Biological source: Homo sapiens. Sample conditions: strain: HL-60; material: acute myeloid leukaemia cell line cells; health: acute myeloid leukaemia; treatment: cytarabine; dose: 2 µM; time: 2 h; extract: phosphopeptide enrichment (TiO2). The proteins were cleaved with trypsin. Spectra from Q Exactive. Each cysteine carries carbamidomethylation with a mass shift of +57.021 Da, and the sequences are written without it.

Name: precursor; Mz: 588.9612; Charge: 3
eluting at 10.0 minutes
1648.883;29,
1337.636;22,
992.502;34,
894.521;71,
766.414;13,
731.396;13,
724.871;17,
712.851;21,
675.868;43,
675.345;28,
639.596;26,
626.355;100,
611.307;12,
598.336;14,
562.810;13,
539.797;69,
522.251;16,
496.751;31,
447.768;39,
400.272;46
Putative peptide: TSQVGAASAPAKES(ph)PRK
Estimated confidence: highly likely
Modified residues: phosphorylation on S14
Chemical formula: C70H122N23O28P
Calculated mass: 1763.8567 Da
Mass error: +2.9 ppm
Matched intensity: 66%
Bond coverage: 5 of 16
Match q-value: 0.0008
Taxon: Homo sapiens
Stretches of unproven order: T1-Q3, G5-A6, A7-A9, P10-S14, P15-K17
Marked peaks:
400.272,y3
992.502,y8
496.751,y8++
611.307,y11++
675.345,y13++
724.871,y14++
598.336,y5-H3PO4
894.521,y8-H3PO4
447.768,y8-H3PO4++
626.355,y13-H3PO4++
675.868,y14-H3PO4++